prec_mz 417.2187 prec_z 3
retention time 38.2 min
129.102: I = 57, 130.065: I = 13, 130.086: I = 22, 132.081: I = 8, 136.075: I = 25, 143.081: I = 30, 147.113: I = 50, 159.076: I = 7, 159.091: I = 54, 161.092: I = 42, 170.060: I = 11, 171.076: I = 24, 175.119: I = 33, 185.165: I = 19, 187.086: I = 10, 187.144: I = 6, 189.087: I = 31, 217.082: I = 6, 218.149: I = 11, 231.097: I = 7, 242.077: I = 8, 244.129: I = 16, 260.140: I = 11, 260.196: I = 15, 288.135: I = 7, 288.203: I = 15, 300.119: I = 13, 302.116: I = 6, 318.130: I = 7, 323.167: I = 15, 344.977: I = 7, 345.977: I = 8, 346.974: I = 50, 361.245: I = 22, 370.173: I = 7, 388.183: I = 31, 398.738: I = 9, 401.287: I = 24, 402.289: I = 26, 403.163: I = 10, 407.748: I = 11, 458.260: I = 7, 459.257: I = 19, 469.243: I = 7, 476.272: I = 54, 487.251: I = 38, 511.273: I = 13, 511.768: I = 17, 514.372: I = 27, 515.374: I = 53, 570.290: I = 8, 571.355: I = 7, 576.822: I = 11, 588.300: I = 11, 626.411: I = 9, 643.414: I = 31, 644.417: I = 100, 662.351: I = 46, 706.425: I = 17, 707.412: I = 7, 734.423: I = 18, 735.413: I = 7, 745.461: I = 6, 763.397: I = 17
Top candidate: KN[Deamidated]SGVTWDTLK, 98%
Formula: C55H88N14O19
Theoretical neutral mass: 1248.6350 Da
Error: -0.6 ppm
Share of listed intensity explained: 39%
Observed mass: 1248.634 Da
Order taken from the database: K1-N2, S3-G4
Peak labels:
- 129.102: y1-H2O
- 130.086: y1-NH3
- 147.113: y1
- 159.091: imm. W
- 244.129: b2
- 260.196: y2
- 323.167: y5-NH3++
- 361.245: y3
- 370.173: b4-H2O
- 388.183: b4
- 403.163: internal-TWD
- 458.260: y4-H2O
- 459.257: a5
- 469.243: b5-H2O
- 476.272: y4
- 487.251: b5
- 570.290: b6-H2O
- 588.300: b6
- 662.351: y5
- 763.397: y6

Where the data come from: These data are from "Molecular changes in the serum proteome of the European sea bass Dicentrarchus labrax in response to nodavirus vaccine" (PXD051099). The sample was taken from Dicentrarchus labrax. Sample conditions: material: blood serum. Digestion was done with trypsin. The peptides were measured on Orbitrap Exploris 480.